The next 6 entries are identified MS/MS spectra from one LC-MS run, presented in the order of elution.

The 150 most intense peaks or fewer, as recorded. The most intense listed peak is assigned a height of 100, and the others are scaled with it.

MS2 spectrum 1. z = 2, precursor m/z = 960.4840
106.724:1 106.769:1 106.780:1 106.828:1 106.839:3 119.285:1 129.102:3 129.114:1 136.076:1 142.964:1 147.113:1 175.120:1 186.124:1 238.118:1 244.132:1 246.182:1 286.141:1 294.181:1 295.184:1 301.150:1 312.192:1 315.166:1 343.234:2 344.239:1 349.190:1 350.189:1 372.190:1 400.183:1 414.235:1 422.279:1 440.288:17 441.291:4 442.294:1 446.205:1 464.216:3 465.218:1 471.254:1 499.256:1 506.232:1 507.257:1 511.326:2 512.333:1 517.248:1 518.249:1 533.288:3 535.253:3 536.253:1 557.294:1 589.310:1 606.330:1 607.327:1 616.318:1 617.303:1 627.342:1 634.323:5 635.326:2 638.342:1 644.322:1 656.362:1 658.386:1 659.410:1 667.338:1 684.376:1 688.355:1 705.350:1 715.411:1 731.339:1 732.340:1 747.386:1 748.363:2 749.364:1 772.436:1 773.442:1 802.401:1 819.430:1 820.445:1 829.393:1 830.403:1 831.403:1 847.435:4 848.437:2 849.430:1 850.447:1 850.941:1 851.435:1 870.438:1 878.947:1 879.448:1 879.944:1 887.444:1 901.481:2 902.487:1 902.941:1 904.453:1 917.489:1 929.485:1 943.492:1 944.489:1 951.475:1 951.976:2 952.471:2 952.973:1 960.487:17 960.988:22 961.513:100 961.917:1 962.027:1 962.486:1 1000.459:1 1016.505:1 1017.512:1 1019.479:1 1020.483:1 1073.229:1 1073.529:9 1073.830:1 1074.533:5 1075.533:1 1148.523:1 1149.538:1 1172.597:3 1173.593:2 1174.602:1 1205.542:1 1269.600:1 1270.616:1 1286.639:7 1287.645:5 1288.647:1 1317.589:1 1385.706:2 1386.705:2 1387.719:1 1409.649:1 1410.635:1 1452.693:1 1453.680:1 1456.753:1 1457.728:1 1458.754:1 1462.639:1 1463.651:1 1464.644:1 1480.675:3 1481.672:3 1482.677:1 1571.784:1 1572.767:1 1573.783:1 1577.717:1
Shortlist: {"YGKDAVNVGDEGGFAPPVK": "very high, 99%"}
Formula: C86H130N22O28; Matched intensity: 56%
What each peak is: 147.11 -> y1, 246.18 -> y2, 343.23 -> y3, 440.29 -> y4, 511.33 -> y5, 658.39 -> y6, 715.41 -> y7, 772.44 -> y8, 901.48 -> y9, 1016.51 -> y10, 1073.53 -> y11, 1172.60 -> y12, 1286.64 -> y13, 1385.71 -> y14, 1456.75 -> y15, 1571.78 -> y16, 850.45 -> y17^2, 878.95 -> y18^2, 349.19 -> b3, 464.22 -> b4, 535.25 -> b5, 634.32 -> b6, 748.36 -> b7, 847.44 -> b8, 904.45 -> b9, 1019.48 -> b10, 1148.52 -> b11, 1205.54 -> b12, 1409.65 -> b14, 1480.68 -> b15, 1577.72 -> b16, 129.10 -> y1-H2O, 422.28 -> y4-H2O, 1269.60 -> y13-NH3, 870.44 -> y18-NH3^2, 446.21 -> b4-H2O, 731.34 -> b7-NH3, 830.40 -> b8-NH3, 1463.65 -> b15-NH3, 507.26 -> a5, 951.48 -> precursor-H2O^2, 951.98 -> precursor-NH3^2, 960.49 -> precursor^2, 186.12 -> int. GK, 244.13 -> int. KD, 286.14 -> int. DAV, 294.18 -> int. PPV, 301.15 -> int. GKD, 315.17 -> int. KDA, 372.19 -> int. GKDA, 400.18 -> int. DAVN, 414.24 -> int. KDAV, 136.08 -> Imm-Y, 295.18 -> int. PPV isotope, 344.24 -> y3 isotope, 350.19 -> b3 isotope, 441.29 -> y4 isotope, 442.29 -> y4 2nd isotope, 465.22 -> b4 isotope, 512.33 -> y5 isotope, 536.25 -> b5 isotope, 635.33 -> b6 isotope, 732.34 -> b7-NH3 isotope, 749.36 -> b7 isotope, 773.44 -> y8 isotope, 831.40 -> b8-NH3 isotope, 848.44 -> b8 isotope, 879.45 -> y18^2 isotope, 879.94 -> y18^2 2nd isotope, 902.49 -> y9 isotope, 952.47 -> precursor-NH3^2 isotope, 952.97 -> precursor-NH3^2 2nd isotope, 960.99 -> precursor^2 isotope, 1017.51 -> y10 isotope, 1020.48 -> b10 isotope, 1074.53 -> y11 isotope, 1075.53 -> y11 2nd isotope, 1173.59 -> y12 isotope, 1174.60 -> y12 2nd isotope, 1287.65 -> y13 isotope, 1288.65 -> y13 2nd isotope, 1386.71 -> y14 isotope, 1387.72 -> y14 2nd isotope, 1464.64 -> b15-NH3 isotope, 1481.67 -> b15 isotope, 1482.68 -> b15 2nd isotope

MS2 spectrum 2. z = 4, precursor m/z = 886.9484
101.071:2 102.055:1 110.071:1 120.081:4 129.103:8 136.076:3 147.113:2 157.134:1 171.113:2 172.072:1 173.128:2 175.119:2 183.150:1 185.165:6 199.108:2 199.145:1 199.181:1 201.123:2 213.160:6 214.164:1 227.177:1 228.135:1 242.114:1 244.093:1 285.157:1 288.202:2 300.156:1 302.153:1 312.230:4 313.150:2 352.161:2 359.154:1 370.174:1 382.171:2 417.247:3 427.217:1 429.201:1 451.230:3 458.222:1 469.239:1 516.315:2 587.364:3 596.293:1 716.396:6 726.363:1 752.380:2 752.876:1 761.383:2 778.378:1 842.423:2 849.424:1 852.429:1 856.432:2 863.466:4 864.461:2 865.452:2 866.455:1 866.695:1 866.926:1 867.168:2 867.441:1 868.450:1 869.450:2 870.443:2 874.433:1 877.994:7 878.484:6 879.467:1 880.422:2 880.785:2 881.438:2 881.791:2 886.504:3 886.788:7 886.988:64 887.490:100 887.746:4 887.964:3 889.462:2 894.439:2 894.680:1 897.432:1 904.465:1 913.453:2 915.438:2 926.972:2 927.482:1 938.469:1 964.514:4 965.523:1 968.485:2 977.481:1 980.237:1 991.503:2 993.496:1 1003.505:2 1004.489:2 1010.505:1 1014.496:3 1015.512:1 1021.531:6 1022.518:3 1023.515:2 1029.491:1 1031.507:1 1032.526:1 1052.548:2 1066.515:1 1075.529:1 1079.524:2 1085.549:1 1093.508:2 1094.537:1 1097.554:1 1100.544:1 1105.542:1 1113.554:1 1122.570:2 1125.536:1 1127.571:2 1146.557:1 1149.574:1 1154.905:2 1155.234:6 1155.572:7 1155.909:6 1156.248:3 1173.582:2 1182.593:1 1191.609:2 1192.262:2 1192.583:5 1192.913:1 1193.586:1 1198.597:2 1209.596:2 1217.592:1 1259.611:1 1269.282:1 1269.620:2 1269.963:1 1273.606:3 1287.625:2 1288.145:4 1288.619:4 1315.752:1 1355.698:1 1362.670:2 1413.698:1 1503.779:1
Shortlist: {"GNPTVEAEVLTAGGGYGHTIVPSGASTGTFEAVELR": "high, 90%"}
Formula: C154H242N42O54; Matched intensity: 19%
What each peak is: 175.12 -> y1, 288.20 -> y2, 417.25 -> y3, 516.32 -> y4, 716.40 -> y6, 863.47 -> y7, 964.51 -> y8, 1021.53 -> y9, 1122.57 -> y10, 1209.60 -> y11, 761.38 -> y15^2, 1217.59 -> y25^2, 172.07 -> b2, 370.17 -> b4, 469.24 -> b5, 897.43 -> b9, 1010.51 -> b10, 1182.59 -> b12, 1003.51 -> y9-H2O, 1004.49 -> y9-NH3, 1105.54 -> y10-NH3, 1191.61 -> y11-H2O, 1192.58 -> y11-NH3, 752.38 -> y15-H2O^2, 1173.58 -> y24-NH3^2, 1259.61 -> y26-NH3^2, 352.16 -> b4-H2O, 451.23 -> b5-H2O, 993.50 -> b10-NH3, 1094.54 -> b11-NH3, 242.11 -> int. PSG, 300.16 -> int. VEA, 313.15 -> int. NPT, 427.22 -> int. PTVE, 429.20 -> int. VEAE, 102.06 -> Imm-E, 110.07 -> Imm-H, 120.08 -> Imm-F, 136.08 -> Imm-Y, 752.88 -> y15-H2O^2 isotope, 965.52 -> y8 isotope, 1193.59 -> y11-NH3 isotope

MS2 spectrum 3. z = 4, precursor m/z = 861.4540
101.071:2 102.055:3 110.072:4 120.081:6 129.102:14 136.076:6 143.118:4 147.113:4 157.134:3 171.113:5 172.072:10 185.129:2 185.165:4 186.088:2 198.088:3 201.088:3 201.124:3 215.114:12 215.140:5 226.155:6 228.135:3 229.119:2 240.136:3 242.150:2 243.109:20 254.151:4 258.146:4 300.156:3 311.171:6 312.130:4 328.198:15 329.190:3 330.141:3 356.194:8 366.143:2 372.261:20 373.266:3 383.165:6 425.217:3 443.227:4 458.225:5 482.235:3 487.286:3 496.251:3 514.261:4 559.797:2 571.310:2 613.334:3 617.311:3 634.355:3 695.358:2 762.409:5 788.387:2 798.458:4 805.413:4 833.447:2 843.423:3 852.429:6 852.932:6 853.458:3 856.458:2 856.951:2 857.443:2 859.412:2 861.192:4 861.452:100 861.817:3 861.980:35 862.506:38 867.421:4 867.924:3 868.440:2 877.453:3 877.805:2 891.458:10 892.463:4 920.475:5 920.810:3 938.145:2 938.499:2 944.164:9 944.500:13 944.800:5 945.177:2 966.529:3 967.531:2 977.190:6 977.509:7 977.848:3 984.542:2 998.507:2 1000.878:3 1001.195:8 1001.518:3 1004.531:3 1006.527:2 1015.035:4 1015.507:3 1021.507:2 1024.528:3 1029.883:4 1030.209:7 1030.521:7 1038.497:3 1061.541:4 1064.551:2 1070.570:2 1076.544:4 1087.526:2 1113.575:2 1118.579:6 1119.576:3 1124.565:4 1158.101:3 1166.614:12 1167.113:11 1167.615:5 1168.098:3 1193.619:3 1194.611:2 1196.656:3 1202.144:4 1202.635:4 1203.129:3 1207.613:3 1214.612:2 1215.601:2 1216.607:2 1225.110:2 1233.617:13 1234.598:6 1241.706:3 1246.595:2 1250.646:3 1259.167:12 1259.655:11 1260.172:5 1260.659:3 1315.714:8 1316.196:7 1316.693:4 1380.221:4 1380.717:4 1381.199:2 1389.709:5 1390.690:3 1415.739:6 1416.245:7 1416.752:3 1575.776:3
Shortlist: {"GGGALSAVAEINAPIKFIGTGEGVDNLEQFDPKK": "very high, 99%"}
Formula: C153H244N40O50; Matched intensity: 60%
What each peak is: 147.11 -> y1, 372.26 -> y3, 487.29 -> y4, 634.36 -> y5, 762.41 -> y6, 891.46 -> y7, 1004.53 -> y8, 1118.58 -> y9, 559.80 -> y9^2, 1233.62 -> y10, 617.31 -> y10^2, 1389.71 -> y12, 695.36 -> y12^2, 1575.78 -> y14, 788.39 -> y14^2, 867.42 -> y16^2, 1061.54 -> y19^2, 1166.61 -> y21^2, 1202.14 -> y22^2, 1259.17 -> y23^2, 1315.71 -> y24^2, 877.45 -> y24^3, 1380.22 -> y25^2, 920.48 -> y25^3, 1415.74 -> y26^2, 944.16 -> y26^3, 977.19 -> y27^3, 1000.88 -> y28^3, 1029.88 -> y29^3, 172.07 -> b3, 243.11 -> b4, 356.19 -> b5, 443.23 -> b6, 514.26 -> b7, 613.33 -> b8, 129.10 -> y1-H2O, 1215.60 -> y10-H2O, 1158.10 -> y21-NH3^2, 1193.62 -> y22-NH3^2, 1250.65 -> y23-NH3^2, 425.22 -> b6-H2O, 496.25 -> b7-H2O, 215.11 -> a4, 328.20 -> a5, 861.45 -> precursor^4, 143.12 -> int. AV-CO, 157.13 -> int. AL-CO, 171.11 -> int. AV, 185.13 -> int. AL, 186.09 -> int. NA, 201.09 -> int. AE, 201.12 -> int. LS, 226.16 -> int. PK, 228.14 -> int. IN, 240.14 -> int. SAV-H2O, 242.15 -> int. GAL, 258.15 -> int. SAV, 300.16 -> int. VAE, 101.07 -> Imm-Q, 102.06 -> Imm-E, 120.08 -> Imm-F, 373.27 -> y3 isotope, 867.92 -> y16^2 isotope, 892.46 -> y7 isotope, 920.81 -> y25^3 isotope, 944.50 -> y26^3 isotope, 1030.21 -> y29^3 isotope, 1119.58 -> y9 isotope, 1167.11 -> y21^2 isotope, 1167.62 -> y21^2 2nd isotope, 1216.61 -> y10-H2O isotope, 1380.72 -> y25^2 isotope, 1416.25 -> y26^2 isotope, 1416.75 -> y26^2 2nd isotope

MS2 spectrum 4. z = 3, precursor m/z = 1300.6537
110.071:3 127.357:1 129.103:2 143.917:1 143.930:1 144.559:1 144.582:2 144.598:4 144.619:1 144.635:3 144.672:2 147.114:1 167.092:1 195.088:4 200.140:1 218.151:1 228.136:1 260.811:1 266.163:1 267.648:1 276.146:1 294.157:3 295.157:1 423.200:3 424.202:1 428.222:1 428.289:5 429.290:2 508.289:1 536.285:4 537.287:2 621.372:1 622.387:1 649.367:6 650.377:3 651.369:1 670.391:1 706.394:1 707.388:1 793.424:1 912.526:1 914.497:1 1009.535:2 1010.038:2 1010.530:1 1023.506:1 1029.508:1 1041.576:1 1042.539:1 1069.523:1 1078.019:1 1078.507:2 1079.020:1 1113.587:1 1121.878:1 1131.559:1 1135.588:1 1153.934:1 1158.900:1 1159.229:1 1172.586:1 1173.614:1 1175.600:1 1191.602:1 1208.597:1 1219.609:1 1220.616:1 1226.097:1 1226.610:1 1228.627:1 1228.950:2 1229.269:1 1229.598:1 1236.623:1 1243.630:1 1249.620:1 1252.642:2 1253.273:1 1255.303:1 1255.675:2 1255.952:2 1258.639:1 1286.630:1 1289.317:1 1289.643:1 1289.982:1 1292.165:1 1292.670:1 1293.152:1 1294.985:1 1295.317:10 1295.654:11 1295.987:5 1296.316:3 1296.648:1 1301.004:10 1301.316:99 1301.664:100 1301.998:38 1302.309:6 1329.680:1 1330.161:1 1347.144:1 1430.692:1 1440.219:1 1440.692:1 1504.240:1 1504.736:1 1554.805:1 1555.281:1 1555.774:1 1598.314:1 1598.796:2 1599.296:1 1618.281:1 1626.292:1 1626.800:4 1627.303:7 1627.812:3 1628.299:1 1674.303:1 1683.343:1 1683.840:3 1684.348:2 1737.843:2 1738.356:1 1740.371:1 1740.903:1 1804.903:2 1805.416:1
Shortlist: {"HGVELLGSTESVIETSEDRDLFNKAMEEINQPIAK": "very high, 99%"}
Formula: C167H271N45O60S; Matched intensity: 12%
What each peak is: 147.11 -> y1, 218.15 -> y2, 428.29 -> y4, 670.39 -> y6, 912.53 -> y8, 1041.58 -> y9, 1172.59 -> y10, 1243.63 -> y11, 1626.29 -> y29^2, 195.09 -> b2, 294.16 -> b3, 423.20 -> b4, 536.29 -> b5, 649.37 -> b6, 706.39 -> b7, 793.42 -> b8, 1023.51 -> b10, 1078.02 -> b20^2, 129.10 -> y1-H2O, 200.14 -> y2-H2O, 1430.69 -> y25-NH3^2, 1674.30 -> y30-NH3^2, 276.15 -> b3-H2O, 1191.60 -> b12-H2O, 167.09 -> a2, 266.16 -> a3, 508.29 -> a5, 621.37 -> a6, 1294.99 -> precursor-NH3^3, 110.07 -> Imm-H, 424.20 -> b4 isotope, 429.29 -> y4 isotope, 537.29 -> b5 isotope

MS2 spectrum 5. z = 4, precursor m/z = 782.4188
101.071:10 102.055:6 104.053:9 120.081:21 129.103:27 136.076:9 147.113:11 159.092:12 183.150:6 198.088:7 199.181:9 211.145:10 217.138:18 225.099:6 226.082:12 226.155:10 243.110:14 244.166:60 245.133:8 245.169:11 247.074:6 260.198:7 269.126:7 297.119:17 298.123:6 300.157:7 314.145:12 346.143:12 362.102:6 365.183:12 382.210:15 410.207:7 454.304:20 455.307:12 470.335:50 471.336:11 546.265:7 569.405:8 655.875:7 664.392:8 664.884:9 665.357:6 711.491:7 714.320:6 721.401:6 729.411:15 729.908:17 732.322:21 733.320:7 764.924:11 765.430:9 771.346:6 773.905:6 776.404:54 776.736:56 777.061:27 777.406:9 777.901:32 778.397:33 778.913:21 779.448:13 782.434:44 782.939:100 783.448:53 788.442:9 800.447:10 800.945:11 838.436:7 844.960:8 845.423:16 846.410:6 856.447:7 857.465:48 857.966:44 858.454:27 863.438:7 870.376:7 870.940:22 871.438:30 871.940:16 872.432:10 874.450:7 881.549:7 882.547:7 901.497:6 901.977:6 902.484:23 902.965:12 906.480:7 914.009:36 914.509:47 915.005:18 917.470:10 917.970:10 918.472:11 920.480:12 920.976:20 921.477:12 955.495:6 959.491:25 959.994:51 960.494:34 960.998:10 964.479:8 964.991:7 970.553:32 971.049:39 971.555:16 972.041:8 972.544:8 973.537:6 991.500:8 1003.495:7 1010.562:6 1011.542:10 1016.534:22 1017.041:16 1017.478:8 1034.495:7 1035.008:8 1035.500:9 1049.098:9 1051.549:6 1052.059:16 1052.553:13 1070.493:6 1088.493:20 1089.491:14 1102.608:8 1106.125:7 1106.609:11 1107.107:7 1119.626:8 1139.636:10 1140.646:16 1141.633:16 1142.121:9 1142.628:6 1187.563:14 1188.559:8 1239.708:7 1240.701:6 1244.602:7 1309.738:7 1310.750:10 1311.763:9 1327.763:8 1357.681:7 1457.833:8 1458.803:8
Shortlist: {"MLETAGEIADGVLINASNPKDFEAAVPLIK": "very high, 99%"}
Formula: C139H228N34O45S; Matched intensity: 33%
What each peak is: 147.11 -> y1, 260.20 -> y2, 470.34 -> y4, 569.41 -> y5, 711.49 -> y7, 1102.61 -> y10, 1327.76 -> y12, 664.39 -> y12^2, 721.40 -> y13^2, 764.92 -> y14^2, 800.45 -> y15^2, 857.47 -> y16^2, 914.01 -> y17^2, 970.55 -> y18^2, 1106.13 -> y21^2, 1141.63 -> y22^2, 245.13 -> b2, 546.27 -> b5, 732.32 -> b7, 845.42 -> b8, 1088.49 -> b11, 1187.56 -> b12, 129.10 -> y1-H2O, 1309.74 -> y12-H2O, 1310.75 -> y12-NH3, 655.88 -> y12-NH3^2, 714.32 -> b7-H2O, 1070.49 -> b11-H2O, 217.14 -> a2, 777.90 -> precursor-H2O^4, 300.16 -> int. GEI, 102.06 -> Imm-E, 104.05 -> Imm-M, 120.08 -> Imm-F, 471.34 -> y4 isotope, 733.32 -> b7 isotope, 765.43 -> y14^2 isotope, 800.95 -> y15^2 isotope, 857.97 -> y16^2 isotope, 914.51 -> y17^2 isotope, 915.01 -> y17^2 2nd isotope, 971.05 -> y18^2 isotope, 971.56 -> y18^2 2nd isotope, 1089.49 -> b11 isotope, 1188.56 -> b12 isotope, 1311.76 -> y12-NH3 isotope

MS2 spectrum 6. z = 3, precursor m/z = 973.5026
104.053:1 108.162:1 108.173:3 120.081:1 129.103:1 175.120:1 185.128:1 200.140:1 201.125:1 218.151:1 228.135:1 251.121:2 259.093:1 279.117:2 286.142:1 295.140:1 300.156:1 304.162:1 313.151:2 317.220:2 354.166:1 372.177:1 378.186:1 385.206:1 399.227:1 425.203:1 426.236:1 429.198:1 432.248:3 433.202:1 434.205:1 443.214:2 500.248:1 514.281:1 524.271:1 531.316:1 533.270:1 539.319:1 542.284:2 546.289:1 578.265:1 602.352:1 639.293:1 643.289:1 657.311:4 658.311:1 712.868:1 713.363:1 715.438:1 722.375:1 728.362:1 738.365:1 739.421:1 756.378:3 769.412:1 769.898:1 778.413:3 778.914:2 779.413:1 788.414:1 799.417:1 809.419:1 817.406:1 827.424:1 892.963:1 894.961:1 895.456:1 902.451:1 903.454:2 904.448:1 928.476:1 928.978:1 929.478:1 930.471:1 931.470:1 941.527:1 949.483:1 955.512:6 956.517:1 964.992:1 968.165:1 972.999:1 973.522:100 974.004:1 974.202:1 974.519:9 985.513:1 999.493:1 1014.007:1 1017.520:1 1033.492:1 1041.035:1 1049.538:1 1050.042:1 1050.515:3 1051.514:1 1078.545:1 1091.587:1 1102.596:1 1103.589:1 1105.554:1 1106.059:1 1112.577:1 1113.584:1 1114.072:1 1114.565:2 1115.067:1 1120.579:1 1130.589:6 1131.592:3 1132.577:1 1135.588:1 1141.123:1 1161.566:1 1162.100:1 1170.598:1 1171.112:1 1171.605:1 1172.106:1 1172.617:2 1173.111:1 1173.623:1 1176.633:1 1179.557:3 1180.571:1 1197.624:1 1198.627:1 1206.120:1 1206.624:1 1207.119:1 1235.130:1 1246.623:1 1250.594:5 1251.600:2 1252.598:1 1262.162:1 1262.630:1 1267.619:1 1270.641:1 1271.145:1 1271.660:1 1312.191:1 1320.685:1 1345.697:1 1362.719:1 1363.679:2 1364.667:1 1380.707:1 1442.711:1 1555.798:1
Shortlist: {"VDMDRISISLPTNLLAEFDEIIEER": "very high, 99%"}
Formula: C127H208N32O44S; Matched intensity: 21%
What each peak is: 175.12 -> y1, 304.16 -> y2, 433.20 -> y3, 546.29 -> y4, 788.41 -> y6, 1050.52 -> y8, 1179.56 -> y9, 1250.59 -> y10, 1363.68 -> y11, 894.96 -> y15^2, 930.47 -> b8, 1130.59 -> b10, 778.41 -> b14^2, 1033.49 -> y8-NH3, 999.49 -> b9-H2O, 500.25 -> b9-H2O^2, 1112.58 -> b10-H2O, 712.87 -> b13-H2O^2, 769.41 -> b14-H2O^2, 769.90 -> b14-NH3^2, 1235.13 -> b22-NH3^2, 1102.60 -> a10, 295.14 -> int. PTN-H2O, 313.15 -> int. PTN, 354.17 -> int. IEE-H2O, 372.18 -> int. IEE, 399.23 -> int. SLPT, 426.24 -> int. LPTN, 539.32 -> int. PTNLL, 104.05 -> Imm-M, 120.08 -> Imm-F, 434.21 -> y3 isotope, 778.91 -> b14^2 isotope, 779.41 -> b14^2 2nd isotope, 895.46 -> y15^2 isotope, 931.47 -> b8 isotope, 1051.51 -> y8 isotope, 1103.59 -> a10 isotope, 1113.58 -> b10-H2O isotope, 1131.59 -> b10 isotope, 1180.57 -> y9 isotope, 1251.60 -> y10 isotope, 1252.60 -> y10 2nd isotope

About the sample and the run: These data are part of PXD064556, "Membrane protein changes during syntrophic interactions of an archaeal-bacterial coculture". Species listed for the study: Nitratidesulfovibrio vulgaris str. Hildenborough and Methanococcus maripaludis S2. Recorded for this sample: treatment: monoculture; material: whole cells; medium: CCMA medium, anaerobic, 37 °C; time: stationary phase. Proteins were cut into peptides with trypsin. For these measurements the instrument was Orbitrap Exploris 480 and fragmentation was done by HCD.